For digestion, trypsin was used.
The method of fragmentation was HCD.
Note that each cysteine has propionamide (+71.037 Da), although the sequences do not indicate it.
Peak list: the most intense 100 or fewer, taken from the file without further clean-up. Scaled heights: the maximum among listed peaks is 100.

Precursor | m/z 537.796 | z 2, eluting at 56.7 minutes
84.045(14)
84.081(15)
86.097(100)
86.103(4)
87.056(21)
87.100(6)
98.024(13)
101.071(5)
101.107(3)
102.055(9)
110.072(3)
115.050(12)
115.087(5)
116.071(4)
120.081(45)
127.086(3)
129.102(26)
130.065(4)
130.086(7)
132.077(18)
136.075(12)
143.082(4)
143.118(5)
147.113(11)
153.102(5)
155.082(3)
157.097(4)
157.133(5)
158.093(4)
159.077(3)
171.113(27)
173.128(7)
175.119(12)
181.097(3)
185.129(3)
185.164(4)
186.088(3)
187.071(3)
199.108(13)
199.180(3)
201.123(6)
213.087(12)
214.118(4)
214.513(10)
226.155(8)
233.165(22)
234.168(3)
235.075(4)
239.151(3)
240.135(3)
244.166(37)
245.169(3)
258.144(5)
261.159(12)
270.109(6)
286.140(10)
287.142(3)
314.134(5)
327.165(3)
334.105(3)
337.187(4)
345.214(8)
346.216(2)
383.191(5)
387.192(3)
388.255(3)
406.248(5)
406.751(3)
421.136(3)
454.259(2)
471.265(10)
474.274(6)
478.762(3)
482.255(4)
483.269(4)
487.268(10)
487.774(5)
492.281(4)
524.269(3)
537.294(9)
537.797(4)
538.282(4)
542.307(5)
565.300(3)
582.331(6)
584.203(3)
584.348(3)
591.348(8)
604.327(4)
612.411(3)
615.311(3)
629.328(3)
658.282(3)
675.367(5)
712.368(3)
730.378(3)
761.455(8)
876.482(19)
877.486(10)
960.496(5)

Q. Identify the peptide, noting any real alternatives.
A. TPN[+0.9840]GIVFTPK, 0.99

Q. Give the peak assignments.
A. 84.08 is imm. K-NH3, 86.10 is imm. L/I, 87.10 is imm. L/I 13C, 101.11 is imm. K, 120.08 is imm. F, 129.10 is y1-H2O, 130.09 is y1-NH3, 147.11 is y1, 171.11 is a2, 181.10 is b2-H2O, 199.11 is b2, 213.09 is internal PN[+0.9840], 226.16 is y2-H2O, 244.17 is y2, 245.17 is y2 13C, 270.11 is internal PN[+0.9840]G, 286.14 is a3, 287.14 is a3 13C, 314.13 is b3, 345.21 is y3, 346.22 is y3 13C, 383.19 is internal PN[+0.9840]GI, 474.27 is y4-H2O, 478.76 is y9-NH3 2+, 487.27 is y9 2+, 487.77 is y9 2+ 13C, 492.28 is y4, 537.80 is prec 2+, 565.30 is b6-H2O, 591.35 is y5, 629.33 is internal PN[+0.9840]GIVF, 712.37 is b7-H2O, 730.38 is b7, 761.46 is y7, 876.48 is y8, 877.49 is y8 13C

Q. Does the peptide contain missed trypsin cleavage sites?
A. Missed cleavages: none.

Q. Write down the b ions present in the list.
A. b2, b3 and b7.